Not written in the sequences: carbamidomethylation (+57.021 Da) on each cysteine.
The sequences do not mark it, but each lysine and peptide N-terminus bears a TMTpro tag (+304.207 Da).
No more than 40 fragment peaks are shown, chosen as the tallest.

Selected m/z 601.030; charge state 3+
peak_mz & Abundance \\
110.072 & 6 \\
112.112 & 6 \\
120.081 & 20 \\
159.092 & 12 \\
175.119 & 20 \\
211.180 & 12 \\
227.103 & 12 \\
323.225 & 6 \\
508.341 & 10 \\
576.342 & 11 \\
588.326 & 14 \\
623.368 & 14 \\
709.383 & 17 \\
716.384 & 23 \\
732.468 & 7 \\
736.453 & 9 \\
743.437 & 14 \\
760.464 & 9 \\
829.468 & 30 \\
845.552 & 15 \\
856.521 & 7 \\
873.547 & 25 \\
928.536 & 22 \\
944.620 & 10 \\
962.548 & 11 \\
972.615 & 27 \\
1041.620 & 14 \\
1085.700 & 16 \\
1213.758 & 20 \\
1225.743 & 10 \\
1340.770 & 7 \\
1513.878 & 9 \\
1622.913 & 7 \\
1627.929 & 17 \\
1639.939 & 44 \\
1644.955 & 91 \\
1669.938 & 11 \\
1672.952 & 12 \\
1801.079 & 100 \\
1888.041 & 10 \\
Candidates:
1) RDALLVIQWNIR: 99%
Calculated monoisotopic mass: 1800.0695 Da; Share of listed intensity explained: 57%; Bond coverage: 9 of 11; Protein: Myosin heavy chain, cardiac muscle isoform isoform X3 (LOC103050634, A0A9F2QWV4); Protein positions: 898-909; Species: Python bivittatus; Measured neutral mass: 1800.068 Da
Annotated peaks: y1 (175.119), y4 (588.326), y5 (716.384), y6 (829.468), y7 (928.536), y8 (1041.620), y10 (1225.743), y11 (1340.770), b2 (576.342), b4 (760.464), b5 (873.547), b6 (972.615), b7 (1085.700), b8 (1213.758), b10 (1513.878), b4-NH3 (743.437), b5-NH3 (856.521), a4 (732.468), a5 (845.552), a6 (944.620), parent (1801.079), immonium W (159.092)

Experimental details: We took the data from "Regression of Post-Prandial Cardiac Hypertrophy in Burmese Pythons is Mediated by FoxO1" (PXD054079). The origin of the sample is Python bivittatus. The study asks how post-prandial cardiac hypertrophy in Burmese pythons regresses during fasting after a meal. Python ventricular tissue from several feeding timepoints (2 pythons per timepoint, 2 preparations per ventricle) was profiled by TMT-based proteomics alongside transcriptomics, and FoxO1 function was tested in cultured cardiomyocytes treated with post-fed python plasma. Sample details: material: heart ventricle tissue; mixed: pooled feeding timepoints (TMT multiplex). Peptides were produced with trypsin as the protease. MS instrument: Q Exactive HF-X. Fragment peaks have been charge-reduced to 1+ wherever their charge could be determined.